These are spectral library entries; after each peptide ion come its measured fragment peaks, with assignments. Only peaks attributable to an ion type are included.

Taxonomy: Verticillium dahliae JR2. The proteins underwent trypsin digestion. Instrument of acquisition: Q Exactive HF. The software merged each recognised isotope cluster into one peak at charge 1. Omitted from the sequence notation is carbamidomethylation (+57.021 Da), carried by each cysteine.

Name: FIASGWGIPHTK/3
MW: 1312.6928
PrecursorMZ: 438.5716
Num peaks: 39
110.0718 6 immonium H
120.0812 92 immonium F
129.1027 7 y1-H2O
130.0870 1 y1-NH3
131.0819 8 internal-AS-CO
141.0662 2 internal-AS-H2O
147.1126 4 y1
157.1336 7 internal-IA-CO
159.0770 6 internal-AS
159.0919 45 immonium W
185.1293 4 internal-IA
207.1240 4 internal-PH-CO
216.1147 11 internal-GW-CO
230.1496 4 y2-H2O
233.1651 77 a2
235.1193 57 internal-PH
239.1136 4 internal-HT
241.6399 6 y4^2
244.1080 12 internal-GW
248.1614 10 y2
261.1600 15 b2
301.1286 5 internal-GWG
331.1422 3 internal-SGW
336.1685 7 internal-PHT
367.2109 7 y3-H2O
385.2197 14 y3
388.1607 7 internal-SGWG
411.2218 7 y7-NH3^2
448.2445 1 y8^2
464.2616 25 y4-H2O
482.2730 100 y4
491.7572 1 y9^2
595.3574 2 y5
634.3632 5 y6-H2O
652.3782 38 y6
719.3518 4 b7
838.4529 2 y7
895.4772 9 y8
982.5081 3 y9
Match probability: 99%

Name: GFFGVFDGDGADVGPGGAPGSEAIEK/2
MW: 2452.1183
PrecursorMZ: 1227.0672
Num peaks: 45
177.1024 4 a2
205.0973 5 b2
258.1435 12 y2-H2O
276.1536 6 y2
304.1655 4 internal-FGV
352.1655 6 b3
371.1569 3 internal-PGSE
381.1921 6 a4
389.2395 5 y3
409.1869 20 b4
419.1945 3 internal-GVFD
442.1935 9 internal-PGSEA
460.2770 10 y4
480.2616 18 a5
508.2570 13 b5
555.2780 10 internal-PGSEAI
589.3209 4 y5
627.3302 4 a6
655.3247 4 b6
676.3520 4 y6
733.3763 3 y7
752.3441 3 b7-H2O
812.4187 7 y8-H2O
830.4267 100 y8
901.4644 9 y9
924.3890 3 b9-H2O
958.4845 9 y10
981.4036 4 b10-H2O
1015.5061 6 y11
1052.4517 4 b11-H2O
1112.5585 38 y12
1151.5668 5 y13-H2O
1169.5797 74 y13
1185.4891 5 b12
1266.5454 4 b13-H2O
1268.6471 21 y14
1284.5493 3 b13
1383.6764 16 y15
1454.7097 4 y16
1511.7310 16 y17
1623.7092 3 b18
1626.7572 4 y18
1683.7819 15 y19
1798.8163 6 y20
1945.8778 15 y21
Match probability: 99%

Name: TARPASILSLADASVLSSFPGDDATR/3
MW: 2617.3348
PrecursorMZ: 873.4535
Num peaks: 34
201.1234 7 internal-SI
258.1075 4 internal-ADA
300.1544 4 internal-LAD
329.1922 4 b3
345.1387 5 internal-ADAS
347.2026 13 y3
366.1690 5 y7^2
387.1848 7 internal-SLAD
405.7446 2 b8^2
462.2312 15 y4
589.8256 3 b12-H2O^2
697.3994 10 b7
714.3031 3 y7-NH3
718.3973 3 b15-H2O^2
731.3317 100 y7
810.4836 23 b8
878.3976 32 y8
879.5096 19 b9-H2O
897.5123 7 b9
965.4301 42 y9
992.5876 23 b10-H2O
1010.6002 17 b10
1034.4430 4 y10-H2O
1052.4629 67 y10
1063.6223 4 b11-H2O
1081.6401 20 b11
1147.5425 3 y11-H2O
1165.5468 57 y11
1196.6616 31 b12
1264.6169 5 y12
1267.6937 13 b13
1336.7223 39 b14-H2O
1351.6533 5 y13
1354.7252 12 b14
Match probability: 99%

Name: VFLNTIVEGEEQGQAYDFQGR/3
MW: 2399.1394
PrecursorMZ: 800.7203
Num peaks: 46
169.0608 5 internal-EG-H2O
175.1185 4 y1
186.0876 10 internal-QG
187.0717 10 internal-EG
198.0865 3 internal-NT-H2O
216.0978 6 internal-NT
219.1493 20 a2
228.1333 3 internal-LN
229.1180 5 internal-VE
232.1403 22 y2
240.0982 12 internal-EQ-H2O
247.1443 24 b2
257.1241 3 internal-GQA
258.1074 6 internal-EQ
298.1030 10 internal-EGE-H2O
311.1713 10 internal-LNT-H2O
314.1457 5 internal-QGQ
316.1143 9 internal-EGE
329.1820 12 internal-LNT
343.1715 3 y3-NH3
375.2025 4 internal-FLN
415.1825 4 internal-VEGE
426.1636 6 internal-YDF
428.2480 6 internal-NTIV
444.1719 4 internal-GEEQ
445.1565 4 internal-EGEE
474.2682 4 b4
476.2466 5 internal-FLNT
507.2679 56 y4
557.3034 16 b5-H2O
575.3178 7 b5
622.2950 53 y5
670.3915 13 b6-H2O
671.3820 13 b6-NH3
688.4008 12 b6
769.4560 4 b7-H2O
770.4495 8 b7-NH3
785.3577 92 y6
856.3954 100 y7
899.4857 5 b8-NH3
967.4290 9 y8-NH3
984.4528 18 y8
1024.4502 8 y9-NH3
1041.4744 67 y9
1152.5092 6 y10-NH3
1169.5334 13 y10
Match probability: 99%